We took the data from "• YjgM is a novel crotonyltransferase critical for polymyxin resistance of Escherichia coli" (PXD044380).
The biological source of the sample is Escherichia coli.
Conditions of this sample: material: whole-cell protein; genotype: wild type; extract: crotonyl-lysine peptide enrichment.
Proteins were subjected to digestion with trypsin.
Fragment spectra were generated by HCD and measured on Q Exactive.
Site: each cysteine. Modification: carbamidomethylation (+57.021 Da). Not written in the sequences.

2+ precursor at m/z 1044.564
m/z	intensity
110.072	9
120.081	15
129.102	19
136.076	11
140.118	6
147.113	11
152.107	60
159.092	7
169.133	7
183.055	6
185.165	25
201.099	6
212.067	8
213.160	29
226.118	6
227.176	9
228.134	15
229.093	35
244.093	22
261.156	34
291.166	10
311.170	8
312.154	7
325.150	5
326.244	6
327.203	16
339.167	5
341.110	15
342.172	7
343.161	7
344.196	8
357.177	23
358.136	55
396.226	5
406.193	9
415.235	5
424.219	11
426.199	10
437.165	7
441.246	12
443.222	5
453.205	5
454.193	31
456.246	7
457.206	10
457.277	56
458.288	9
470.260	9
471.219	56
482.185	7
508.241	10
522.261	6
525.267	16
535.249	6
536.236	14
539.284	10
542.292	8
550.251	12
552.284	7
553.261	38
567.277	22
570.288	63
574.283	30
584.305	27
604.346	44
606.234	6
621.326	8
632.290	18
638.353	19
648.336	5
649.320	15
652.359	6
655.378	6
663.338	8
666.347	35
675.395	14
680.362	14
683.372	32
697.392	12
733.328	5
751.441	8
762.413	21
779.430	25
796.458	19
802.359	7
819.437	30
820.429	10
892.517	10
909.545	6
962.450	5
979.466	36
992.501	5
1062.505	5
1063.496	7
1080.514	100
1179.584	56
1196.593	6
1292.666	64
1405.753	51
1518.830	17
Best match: VLNNEIILVTCGSAFK(+68.03)NK
ID confidence: 0.99
Mods: crotonylation on K16; Chemical formula: C93H154N24O28S; Monoisotopic mass: 2087.1085 Da; Explained intensity: 66%; Bond coverage: 15 of 17; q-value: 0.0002; Source protein: Elongation factor G (fusA, P0A6N0); Neutral mass: 2087.113 Da
Peak annotations:
m/z 120.081: imm F
m/z 129.102: y1-H2O
m/z 147.113: y1
m/z 185.165: a2
m/z 201.099: int. NN-CO
m/z 213.160: b2
m/z 227.176: int. II
m/z 228.134: int. LN
m/z 229.093: int. NN
m/z 244.093: int. NE
m/z 261.156: y2
m/z 311.170: int. K(+68.03)N
m/z 326.244: int. ILV
m/z 327.203: b3
m/z 339.167: int. NEI-H2O
m/z 344.196: int. FK(+68.03)
m/z 357.177: int. NEI
m/z 358.136: int. NNE
m/z 415.235: int. AFK(+68.03)
m/z 424.219: b4-NH3
m/z 441.246: b4
m/z 457.277: y3
m/z 470.260: int. NEII
m/z 471.219: int. LNNE
m/z 542.292: a5
m/z 553.261: b5-NH3
m/z 570.288: b5
m/z 604.346: y4
m/z 655.378: a6
m/z 666.347: b6-NH3
m/z 683.372: b6
m/z 762.413: y6
m/z 779.430: b7-NH3
m/z 796.458: b7
m/z 819.437: y7
m/z 892.517: b8-NH3
m/z 909.545: b8
m/z 979.466: y8
m/z 1062.505: y9-H2O
m/z 1063.496: y9-NH3
m/z 1080.514: y9
m/z 1179.584: y10
m/z 1292.666: y11
m/z 1405.753: y12
m/z 1518.830: y13